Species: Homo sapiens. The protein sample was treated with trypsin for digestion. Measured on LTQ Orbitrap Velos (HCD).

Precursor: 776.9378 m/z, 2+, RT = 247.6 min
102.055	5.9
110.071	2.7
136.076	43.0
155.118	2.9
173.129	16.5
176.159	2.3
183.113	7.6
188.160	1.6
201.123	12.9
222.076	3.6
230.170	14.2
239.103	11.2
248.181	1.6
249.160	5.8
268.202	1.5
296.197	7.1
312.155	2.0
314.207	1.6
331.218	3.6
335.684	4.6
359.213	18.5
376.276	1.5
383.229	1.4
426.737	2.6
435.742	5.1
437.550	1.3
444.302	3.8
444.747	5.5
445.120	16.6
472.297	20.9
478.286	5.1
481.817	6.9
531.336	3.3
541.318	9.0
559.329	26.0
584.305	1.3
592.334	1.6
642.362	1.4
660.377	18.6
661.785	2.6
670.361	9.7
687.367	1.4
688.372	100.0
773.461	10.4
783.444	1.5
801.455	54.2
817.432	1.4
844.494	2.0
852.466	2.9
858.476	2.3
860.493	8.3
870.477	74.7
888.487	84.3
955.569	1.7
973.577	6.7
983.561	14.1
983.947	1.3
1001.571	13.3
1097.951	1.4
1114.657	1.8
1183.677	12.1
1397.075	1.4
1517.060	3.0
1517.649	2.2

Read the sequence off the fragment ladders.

In neutral form, the 2+ precursor at m/z 776.9378 has a mass of 1551.861 Da.

From the N-terminus, the b series, with one proton (1.007) as its origin:
b1 359.213: +358.206 = E with the terminal +229.16
b2 472.297: +113.084 = L/I
b3 559.329: +87.032 = S
b4 688.372: +129.043 = E
b5 801.455: +113.083 = L/I
b6 888.487: +87.032 = S
b7 1001.571: +113.084 = L/I
b8 1114.657: +113.086 = L/I
Remainder from the last b ion to MH+ minus water: 420.20 = unidentified residues

Together the steps give [+229.1629]-ELSELSLL{420.20}, with each open stretch written as its mass. Any L could be I.

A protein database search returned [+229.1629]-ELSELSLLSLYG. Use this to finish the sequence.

420.20 Da is SLYG, whose residues add up to 420.201.
The whole peptide comes to 1551.860 Da, against 1551.861 measured.

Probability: 0.99
What each peak is: y2 (239.10) | b1 (359.21) | b2 (472.30) | b3 (559.33) | b4 (688.37) | b5 (801.46) | b6 (888.49) | b7 (1001.57) | b8 (1114.66) | b3-H2O (541.32) | b4-H2O (670.36) | b5-H2O (783.44) | b6-H2O (870.48) | b7-H2O (983.56) | b9-H2O (1183.68) | a1 (331.22) | a2 (444.30) | a3 (531.34) | a4 (660.38) | a5 (773.46) | a6 (860.49) | a7 (973.58) | internal LS-CO (173.13) | internal LS-H2O (183.11) | internal LS (201.12) | internal LSL-H2O (296.20) | internal LSL (314.21) | immonium E (102.06) | immonium Y (136.08) | cleaved tag (230.17)